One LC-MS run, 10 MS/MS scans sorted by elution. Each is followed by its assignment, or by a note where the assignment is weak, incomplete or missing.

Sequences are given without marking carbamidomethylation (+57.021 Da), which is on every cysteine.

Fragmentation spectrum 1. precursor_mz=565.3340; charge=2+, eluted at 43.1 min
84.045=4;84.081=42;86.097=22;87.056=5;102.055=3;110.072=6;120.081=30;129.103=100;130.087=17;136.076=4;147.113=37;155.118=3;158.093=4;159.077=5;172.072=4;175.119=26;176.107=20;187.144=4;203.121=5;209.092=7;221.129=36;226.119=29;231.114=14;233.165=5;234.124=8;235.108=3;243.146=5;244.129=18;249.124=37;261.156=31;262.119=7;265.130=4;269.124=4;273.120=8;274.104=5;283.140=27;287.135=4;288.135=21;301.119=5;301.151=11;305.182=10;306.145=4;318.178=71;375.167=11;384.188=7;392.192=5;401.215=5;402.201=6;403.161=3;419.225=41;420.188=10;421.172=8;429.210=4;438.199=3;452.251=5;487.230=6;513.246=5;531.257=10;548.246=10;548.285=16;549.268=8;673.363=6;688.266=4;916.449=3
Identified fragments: y1 147.113, y1-H2O 129.103, y1-NH3 130.087, E-H2O immonium 84.045, K-NH3 immonium 84.081, L/I immonium 86.097, N immonium 87.056, E immonium 102.055
Assignment: KGQVLENTLK
ID confidence: 60%

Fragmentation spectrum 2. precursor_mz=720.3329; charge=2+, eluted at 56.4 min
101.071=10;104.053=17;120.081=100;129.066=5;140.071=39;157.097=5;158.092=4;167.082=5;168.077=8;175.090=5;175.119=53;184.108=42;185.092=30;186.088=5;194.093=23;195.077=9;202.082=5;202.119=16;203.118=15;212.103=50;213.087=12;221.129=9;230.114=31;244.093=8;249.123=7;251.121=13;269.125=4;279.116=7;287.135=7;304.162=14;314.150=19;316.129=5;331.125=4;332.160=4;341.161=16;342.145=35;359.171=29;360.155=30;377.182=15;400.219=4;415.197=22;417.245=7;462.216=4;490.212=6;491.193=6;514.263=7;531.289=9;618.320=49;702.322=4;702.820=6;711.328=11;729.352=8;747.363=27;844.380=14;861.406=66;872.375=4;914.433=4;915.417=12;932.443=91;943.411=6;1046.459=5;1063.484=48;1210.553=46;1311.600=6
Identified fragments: y1 175.119, y2 304.162, y3 417.245, y4 531.289, y5 618.320, y6 747.363, y7 861.406, y8 932.443, y9 1063.484, y10 1210.553, y11 1311.600, b2 230.114, b3 377.182, y1-NH3 158.092, y2-NH3 287.135, y3-NH3 400.219, y4-NH3 514.263, y6-H2O 729.352, y7-NH3 844.380, y8-H2O 914.433, y8-NH3 915.417, y9-NH3 1046.459, b2-H2O 212.103, b2-NH3 213.087, b3-H2O 359.171, b3-NH3 360.155, b4-H2O 490.212, b4-NH3 491.193, a1 101.071, a2 202.119, parent-H2O 2+ 711.328, AN internal 186.088, SN internal 202.082, TF-CO internal 221.129, NE internal 244.093, TF internal 249.123, FM-CO internal 251.121, FM internal 279.116, NES internal 331.125, M immonium 104.053, F immonium 120.081
Assignment: QTFMANESNIER
ID confidence: 99%
Theoretical neutral mass: 1438.6511 Da; Precursor error: +0.1 ppm; Share of listed intensity explained: 73%

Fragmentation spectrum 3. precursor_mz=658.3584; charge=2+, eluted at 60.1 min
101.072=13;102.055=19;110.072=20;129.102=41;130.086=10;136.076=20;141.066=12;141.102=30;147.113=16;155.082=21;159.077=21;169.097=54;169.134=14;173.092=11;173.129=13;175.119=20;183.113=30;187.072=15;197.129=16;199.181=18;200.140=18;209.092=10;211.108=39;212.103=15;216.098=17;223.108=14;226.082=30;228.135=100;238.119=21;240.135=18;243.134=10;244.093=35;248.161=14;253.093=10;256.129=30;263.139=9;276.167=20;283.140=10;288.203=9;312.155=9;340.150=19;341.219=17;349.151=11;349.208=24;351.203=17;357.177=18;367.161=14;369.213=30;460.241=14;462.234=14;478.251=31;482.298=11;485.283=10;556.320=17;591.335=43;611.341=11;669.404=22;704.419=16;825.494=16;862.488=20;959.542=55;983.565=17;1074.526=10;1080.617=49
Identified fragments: y1 147.113, y2 248.161, y3 349.208, y4 478.251, y5 591.335, y6 704.419, y8 862.488, y9 959.542, b2 228.135, b3 357.177, y1-H2O 129.102, y1-NH3 130.086, y4-H2O 460.241, b2-NH3 211.108, b3-NH3 340.150, a2 200.140, PGT-H2O internal 238.119, PGT internal 256.129, PGTI internal 369.213, PGTII internal 482.298, PGTIIE internal 611.341, E immonium 102.055
Assignment: INEPGTIIETTK
ID confidence: 99%
Theoretical neutral mass: 1314.7031 Da; Precursor error: -0.6 ppm; Share of listed intensity explained: 44%

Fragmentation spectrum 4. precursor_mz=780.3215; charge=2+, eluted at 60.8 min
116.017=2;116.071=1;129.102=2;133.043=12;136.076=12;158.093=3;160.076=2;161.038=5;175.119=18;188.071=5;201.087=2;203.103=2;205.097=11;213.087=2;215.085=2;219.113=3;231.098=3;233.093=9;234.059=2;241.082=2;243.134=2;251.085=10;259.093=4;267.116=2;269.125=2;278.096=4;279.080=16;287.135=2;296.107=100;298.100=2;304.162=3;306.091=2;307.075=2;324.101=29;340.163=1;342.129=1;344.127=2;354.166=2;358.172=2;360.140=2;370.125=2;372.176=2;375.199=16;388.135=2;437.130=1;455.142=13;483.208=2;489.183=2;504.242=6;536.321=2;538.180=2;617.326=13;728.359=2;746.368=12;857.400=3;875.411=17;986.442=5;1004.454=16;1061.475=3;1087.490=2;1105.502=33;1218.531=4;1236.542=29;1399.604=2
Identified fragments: y1 175.119, y2 304.162, y3 375.199, y4 504.242, y5 617.326, y6 746.368, y7 875.411, y8 1004.454, y9 1105.502, y10 1236.542, y11 1399.604, b2 324.101, b3 455.142, y1-NH3 158.093, y2-NH3 287.135, y3-NH3 358.172, y6-H2O 728.359, y7-H2O 857.400, y8-H2O 986.442, y9-H2O 1087.490, y10-H2O 1218.531, b2-H2O 306.091, b3-H2O 437.130, b4-H2O 538.180, a1 133.043, a2 296.107, EA internal 201.087, TE-CO internal 203.103, TE-H2O internal 213.087, TE internal 231.098, EE-H2O internal 241.082, EL internal 243.134, EE internal 259.093, TEE-H2O internal 342.129, EEL-H2O internal 354.166, TEE internal 360.140, EEE-H2O internal 370.125, EEL internal 372.176, EEE internal 388.135, TEEE internal 489.183, Y immonium 136.076
Assignment: CYMTEEELEAER
ID confidence: 99%
Theoretical neutral mass: 1558.6280 Da; Precursor error: +0.3 ppm; Share of listed intensity explained: 81%

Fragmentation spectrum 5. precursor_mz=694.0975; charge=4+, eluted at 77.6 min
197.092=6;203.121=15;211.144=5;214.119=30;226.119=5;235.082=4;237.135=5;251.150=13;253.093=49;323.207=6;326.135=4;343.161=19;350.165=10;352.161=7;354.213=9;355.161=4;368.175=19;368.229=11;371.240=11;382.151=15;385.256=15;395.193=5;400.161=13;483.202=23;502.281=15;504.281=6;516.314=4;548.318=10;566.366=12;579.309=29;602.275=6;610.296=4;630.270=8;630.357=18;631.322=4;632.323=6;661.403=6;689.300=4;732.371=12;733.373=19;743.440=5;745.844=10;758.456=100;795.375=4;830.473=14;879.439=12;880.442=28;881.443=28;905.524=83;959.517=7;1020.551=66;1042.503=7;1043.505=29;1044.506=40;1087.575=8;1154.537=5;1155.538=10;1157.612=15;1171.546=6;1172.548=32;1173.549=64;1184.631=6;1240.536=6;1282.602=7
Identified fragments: y4 516.314, y5 630.357, y6 743.440, y7 830.473, y8 959.517, y10 1087.575, y11 1184.631, b2 251.150, b6 610.296, b15 2+ 745.844, b16 2+ 795.375
Assignment: LHGQSSIGVGGHMNDVPGAESINEVLR
ID confidence: 90%
Theoretical neutral mass: 2772.3613 Da; Precursor error: -0.2 ppm; Share of listed intensity explained: 9%
Likely co-fragmented peptide: MVHDFPIYPIR [z=2] - b3 368.175, y3 385.256, b4 483.202, y4 548.318, b5 630.270, y5 661.403, y6 758.456, y7 905.524, y8 1020.551, y9 1157.612

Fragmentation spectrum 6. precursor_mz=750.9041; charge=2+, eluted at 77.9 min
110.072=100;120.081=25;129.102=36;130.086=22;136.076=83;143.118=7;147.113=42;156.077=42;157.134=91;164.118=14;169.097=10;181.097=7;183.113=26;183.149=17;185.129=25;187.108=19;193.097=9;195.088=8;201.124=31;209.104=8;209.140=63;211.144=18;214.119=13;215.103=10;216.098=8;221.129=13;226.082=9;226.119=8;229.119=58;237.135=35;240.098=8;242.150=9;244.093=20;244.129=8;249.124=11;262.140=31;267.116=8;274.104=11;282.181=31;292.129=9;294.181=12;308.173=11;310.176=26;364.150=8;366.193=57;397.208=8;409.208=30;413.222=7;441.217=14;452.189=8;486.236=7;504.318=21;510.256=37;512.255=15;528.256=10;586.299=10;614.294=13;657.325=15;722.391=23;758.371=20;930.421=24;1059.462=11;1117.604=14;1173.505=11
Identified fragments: y1 147.113, y2 294.181, y4 504.318, y10 1117.604, b2 237.135, y1-H2O 129.102, y1-NH3 130.086, b3-H2O 366.193, a2 209.140, GAP internal 226.119, APL internal 282.181, PPYQ internal 486.236, PPYQGA internal 614.294, H immonium 110.072, F immonium 120.081, Y immonium 136.076
Assignment: HVFPPYQGAPLFK
ID confidence: 90%
Theoretical neutral mass: 1499.7925 Da; Precursor error: +0.8 ppm; Share of listed intensity explained: 40%
Likely co-fragmented peptide: LDVNEGDTFTFDK [z=2] - b2 229.119, y2 262.140, y3 409.208, y4 510.256, y5 657.325, y6 758.371, y8 930.421, y9 1059.462, y10 1173.505

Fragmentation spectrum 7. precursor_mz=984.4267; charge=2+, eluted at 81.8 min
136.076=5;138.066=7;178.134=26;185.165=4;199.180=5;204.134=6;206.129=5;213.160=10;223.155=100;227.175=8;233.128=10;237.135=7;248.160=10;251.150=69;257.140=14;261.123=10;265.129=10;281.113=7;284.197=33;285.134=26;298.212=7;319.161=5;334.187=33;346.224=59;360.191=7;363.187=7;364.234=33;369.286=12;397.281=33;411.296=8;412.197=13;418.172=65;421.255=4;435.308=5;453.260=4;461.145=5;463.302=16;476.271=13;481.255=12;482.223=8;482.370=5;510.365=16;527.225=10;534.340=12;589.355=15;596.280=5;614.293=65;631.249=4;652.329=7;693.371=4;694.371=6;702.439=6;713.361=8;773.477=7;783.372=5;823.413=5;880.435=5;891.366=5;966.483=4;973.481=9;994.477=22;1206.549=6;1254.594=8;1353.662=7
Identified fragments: y2 204.134, y3 319.161, y4 482.223, y6 652.329, y7 783.372, y10 1206.549, Y immonium 136.076
Assignment: GAFNEENPYYMGIYDGK
ID confidence: 90%
Theoretical neutral mass: 1966.8407 Da; Precursor error: -1.0 ppm; Share of listed intensity explained: 4%

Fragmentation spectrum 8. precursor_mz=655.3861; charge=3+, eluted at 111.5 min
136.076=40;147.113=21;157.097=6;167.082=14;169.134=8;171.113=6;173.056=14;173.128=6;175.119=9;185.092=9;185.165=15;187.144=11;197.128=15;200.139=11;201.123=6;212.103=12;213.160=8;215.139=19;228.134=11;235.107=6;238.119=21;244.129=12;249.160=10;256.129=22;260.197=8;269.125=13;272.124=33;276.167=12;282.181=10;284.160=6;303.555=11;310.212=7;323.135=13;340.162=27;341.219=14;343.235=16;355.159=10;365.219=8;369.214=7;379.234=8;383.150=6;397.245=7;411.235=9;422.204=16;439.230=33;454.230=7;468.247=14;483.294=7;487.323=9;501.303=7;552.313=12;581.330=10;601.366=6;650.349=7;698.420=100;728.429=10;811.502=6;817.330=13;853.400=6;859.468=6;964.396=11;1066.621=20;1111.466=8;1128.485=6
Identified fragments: y1 147.113, y2 260.197, y5 487.323, y6 601.366, y8 811.502, y11 1066.621, b2 173.056, b3 272.124, b5-H2O 468.247, b6-H2O 581.330, a3 244.129, GAV internal 228.134, PSA-H2O internal 238.119, PSA internal 256.129, PNG internal 269.125, AIP internal 282.181, PNGA internal 340.162, GAVI internal 341.219, LPSA internal 369.214, VSLP internal 397.245, PNGAV internal 439.230, PNGAVI internal 552.313
Assignment: DGVLTLVSLPSAIPNGAVIK
ID confidence: 90%
Theoretical neutral mass: 1963.1354 Da; Precursor error: +0.6 ppm; Share of listed intensity explained: 39%

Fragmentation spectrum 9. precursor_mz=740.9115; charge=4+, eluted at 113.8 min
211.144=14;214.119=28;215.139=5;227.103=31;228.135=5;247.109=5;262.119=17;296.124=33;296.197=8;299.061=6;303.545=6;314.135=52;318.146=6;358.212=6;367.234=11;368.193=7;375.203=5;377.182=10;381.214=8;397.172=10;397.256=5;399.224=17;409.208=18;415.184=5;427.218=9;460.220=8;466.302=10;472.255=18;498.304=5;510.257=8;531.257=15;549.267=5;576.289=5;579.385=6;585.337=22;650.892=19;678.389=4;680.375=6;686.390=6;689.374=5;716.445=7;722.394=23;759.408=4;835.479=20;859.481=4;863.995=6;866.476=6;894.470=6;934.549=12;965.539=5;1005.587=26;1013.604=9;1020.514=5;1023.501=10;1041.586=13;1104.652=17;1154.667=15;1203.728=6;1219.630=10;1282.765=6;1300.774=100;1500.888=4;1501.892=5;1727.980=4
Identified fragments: y3 397.256, y4 498.304, y5 585.337, y6 722.394, y7 835.479, y8 934.549, y9 1005.587, y10 1104.652, y11 1203.728, y12 1300.774, y12 2+ 650.892, y14 1500.888, y16 2+ 863.995, b2 214.119, b3 377.182, b5 549.267, b7 759.408, b9 1020.514, y12-H2O 1282.765, b4-H2O 460.220, b5-H2O 531.257, PI internal 211.144, LT internal 215.139, PE internal 227.103, NL internal 228.135, FN internal 262.119, PES-H2O internal 296.124, PVV internal 296.197, PES internal 314.135, PIF internal 358.212, PVVA internal 367.234, IFN internal 375.203, TPES internal 415.184, PESI internal 427.218, PVVAV internal 466.302, PIFN internal 472.255, PVVAVL internal 579.385, PIFNLT internal 686.390, y14 13C 1501.892
Assignment: NVYTAPIFNLTPESIPVVAVLHSTHIK
ID confidence: 99%
Theoretical neutral mass: 2959.6171 Da; Precursor error: -0.1 ppm; Share of listed intensity explained: 75%

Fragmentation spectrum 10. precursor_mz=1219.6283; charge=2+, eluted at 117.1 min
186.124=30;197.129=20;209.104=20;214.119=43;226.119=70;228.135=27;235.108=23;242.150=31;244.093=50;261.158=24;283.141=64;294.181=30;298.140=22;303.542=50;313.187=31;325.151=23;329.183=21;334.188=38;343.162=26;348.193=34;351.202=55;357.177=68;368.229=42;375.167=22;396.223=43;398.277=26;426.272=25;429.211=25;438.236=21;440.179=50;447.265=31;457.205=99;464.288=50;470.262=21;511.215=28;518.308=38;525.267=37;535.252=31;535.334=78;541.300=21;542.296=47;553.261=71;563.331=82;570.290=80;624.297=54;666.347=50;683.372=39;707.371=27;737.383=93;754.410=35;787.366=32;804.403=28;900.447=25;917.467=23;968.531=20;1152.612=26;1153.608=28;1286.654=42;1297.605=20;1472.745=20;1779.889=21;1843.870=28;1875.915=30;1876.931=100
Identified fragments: y2 294.181, y3 351.202, y4 464.288, y6 707.371, y10 1152.612, y16 1875.915, b3 242.150, b5 426.272, b6 563.331, b12 1286.654, y4-NH3 447.265, a5 398.277, a6 535.334, y10 13C 1153.608
Assignment: AGLLAHPNYSYVGQFLNELGFK
ID confidence: 90%
Theoretical neutral mass: 2437.2430 Da; Precursor error: -0.4 ppm; Share of listed intensity explained: 22%

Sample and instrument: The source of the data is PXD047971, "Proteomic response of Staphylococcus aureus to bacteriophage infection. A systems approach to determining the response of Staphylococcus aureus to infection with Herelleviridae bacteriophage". Source species: Staphylococcus aureus. Conditions of this sample: strain: SA191REV (sequence type 239); material: cells; medium: LB. Proteins were subjected to digestion with trypsin. Spectra from Q Exactive HF.